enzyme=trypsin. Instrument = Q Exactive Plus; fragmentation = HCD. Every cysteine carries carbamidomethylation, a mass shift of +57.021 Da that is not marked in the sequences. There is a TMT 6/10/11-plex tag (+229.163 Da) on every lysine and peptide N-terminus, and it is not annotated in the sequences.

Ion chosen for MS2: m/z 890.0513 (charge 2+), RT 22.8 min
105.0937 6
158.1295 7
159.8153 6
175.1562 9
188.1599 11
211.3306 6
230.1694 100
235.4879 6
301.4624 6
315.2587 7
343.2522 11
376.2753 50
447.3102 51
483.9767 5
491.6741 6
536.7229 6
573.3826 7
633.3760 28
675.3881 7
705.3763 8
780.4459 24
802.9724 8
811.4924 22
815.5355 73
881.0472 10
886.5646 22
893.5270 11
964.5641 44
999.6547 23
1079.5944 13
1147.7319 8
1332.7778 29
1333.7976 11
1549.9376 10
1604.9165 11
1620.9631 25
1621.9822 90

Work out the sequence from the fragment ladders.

Converting the precursor at m/z 890.0513 (2+) to neutral mass gives 1778.088 Da.

In the y series, reading runs from the C-terminus and begins at water plus a proton (19.018):
y1 376.2753: +357.2575 = K(+229.16)
y2 447.3102: +71.0349 = A
y? 633.3760: +186.0658 = maybe W, or A + D, or E + G; order not shown
y? 780.4459: +147.0699 = F
y? 893.5270: +113.0811 = L/I
y? 964.5641: +71.0371 = A
y? 1079.5944: +115.0303 = D
Interval from the last y ion to the full peptide (MH+): 699.50 = maybe K(+229.16) + L/I, after taking off the terminal +229.16; order not shown

Beginning at a proton (1.007), read the b ions from the N-terminus:
b1 343.2522: +342.2449 = L/I with the terminal +229.16
b3 815.5355: +472.2833 = maybe D + K(+229.16); order not shown
b4 886.5646: +71.0291 = A
b5 999.6547: +113.0901 = L/I
b? 1332.7778: +333.1231 = maybe M(+15.99) + W; order not shown
Whole peptide (MH+, less water) minus the last b ion: 428.31 = maybe A + K(+229.16); order not shown

Given the precursor mass, the b ion at 343.2522 and the y ion at 1079.5944 break bonds that are 357.26 apart: K(+229.16)

Combined: LKDALF[gap 186.0658]AK. These steps give only the mass of each gap. Any L could be I.

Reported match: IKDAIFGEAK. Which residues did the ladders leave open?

186.0658 = GE (calculated 186.064)
Peptide mass: 1778.091 Da (calculated).

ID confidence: secure
Annotated peaks: y1 (376.28), y2 (447.31), y4 (633.38), y5 (780.45), y6 (893.53), y7 (964.56), y8 (1079.59), b1 (343.25), b3 (815.54), b4 (886.56), b5 (999.65), b8 (1332.78), a1 (315.26), precursor-H2O^2 (881.05), whole tag (230.17)